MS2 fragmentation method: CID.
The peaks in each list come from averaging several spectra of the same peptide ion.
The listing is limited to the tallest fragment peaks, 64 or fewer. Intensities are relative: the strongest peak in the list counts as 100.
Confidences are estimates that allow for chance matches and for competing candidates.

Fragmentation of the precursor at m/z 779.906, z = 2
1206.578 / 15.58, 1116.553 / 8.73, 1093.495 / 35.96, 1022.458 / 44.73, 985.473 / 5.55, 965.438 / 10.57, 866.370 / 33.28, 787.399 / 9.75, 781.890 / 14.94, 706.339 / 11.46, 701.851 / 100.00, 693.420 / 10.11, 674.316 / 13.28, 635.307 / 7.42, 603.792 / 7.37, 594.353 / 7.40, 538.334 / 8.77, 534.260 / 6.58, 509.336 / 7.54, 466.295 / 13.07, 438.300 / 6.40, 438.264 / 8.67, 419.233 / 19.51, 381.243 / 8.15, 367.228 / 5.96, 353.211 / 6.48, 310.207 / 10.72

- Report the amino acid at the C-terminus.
  Arginine (R)

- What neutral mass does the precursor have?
  Computed: 1557.797 Da. Method: (m/z − 1.00728) × 2.

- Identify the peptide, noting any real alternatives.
  GVPVLAGVC(+57.02)ATDPFR - firm, 99%

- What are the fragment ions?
  310.207,int. PVL
353.211,b4
381.243,int. PVLA
419.233,y3
438.264,int. PVLAG
438.300,a5
466.295,b5
534.260,y4
594.353,b7
603.792,y11^2
635.307,y5
693.420,b8
701.851,y13^2
706.339,y6
866.370,y7
965.438,y8
1022.458,y9
1093.495,y10
1206.578,y11

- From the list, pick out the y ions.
  y3, y4, y5, y6, y7, y8, y9, y10, y11 and y13.

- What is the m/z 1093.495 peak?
  m/z 1093.495 corresponds to y10, i.e. the last 10 residues (AGVCATDPFR), charge 1+.

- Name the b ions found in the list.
  b4, b5, b7 and b8.